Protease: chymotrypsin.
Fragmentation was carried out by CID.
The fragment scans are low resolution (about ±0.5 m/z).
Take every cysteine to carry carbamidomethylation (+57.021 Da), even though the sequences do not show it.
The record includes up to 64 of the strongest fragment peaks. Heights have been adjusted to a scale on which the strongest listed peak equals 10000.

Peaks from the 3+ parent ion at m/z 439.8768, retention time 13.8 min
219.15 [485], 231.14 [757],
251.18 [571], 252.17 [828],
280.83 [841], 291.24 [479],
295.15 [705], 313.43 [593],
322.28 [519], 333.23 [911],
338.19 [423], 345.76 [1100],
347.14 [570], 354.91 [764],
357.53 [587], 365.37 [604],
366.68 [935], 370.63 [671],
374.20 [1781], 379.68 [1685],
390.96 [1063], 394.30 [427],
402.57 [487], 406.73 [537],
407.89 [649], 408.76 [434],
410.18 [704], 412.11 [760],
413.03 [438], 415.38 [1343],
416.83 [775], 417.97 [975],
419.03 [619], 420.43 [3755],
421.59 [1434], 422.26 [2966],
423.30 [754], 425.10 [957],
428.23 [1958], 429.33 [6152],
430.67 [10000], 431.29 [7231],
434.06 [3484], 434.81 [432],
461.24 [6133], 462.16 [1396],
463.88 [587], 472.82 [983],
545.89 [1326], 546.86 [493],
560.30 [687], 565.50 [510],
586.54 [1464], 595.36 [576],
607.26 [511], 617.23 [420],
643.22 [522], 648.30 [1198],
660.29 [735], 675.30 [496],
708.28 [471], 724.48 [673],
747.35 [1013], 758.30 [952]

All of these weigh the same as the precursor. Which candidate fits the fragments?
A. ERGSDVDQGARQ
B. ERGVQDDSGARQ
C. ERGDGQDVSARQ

Option C: ERGDGQDVSARQ. How many b and y ions does each candidate match? 7 for A, 4 for B and 16 for C.

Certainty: 99%
Peak identities: y5^2+ at 280.83; y6^2+ at 338.19; y3 at 374.20; b7^2+ at 379.68; b8-H2O^2+ at 420.43; b8^2+ at 429.33; y8^2+ at 430.67; prec-H2O^3+ at 434.06; y4 at 461.24; y4 isotope at 462.16; b9^2+ at 472.82; y5 at 560.30; b11^2+ at 586.54; b6 at 643.22; y6 at 675.30; b7 at 758.30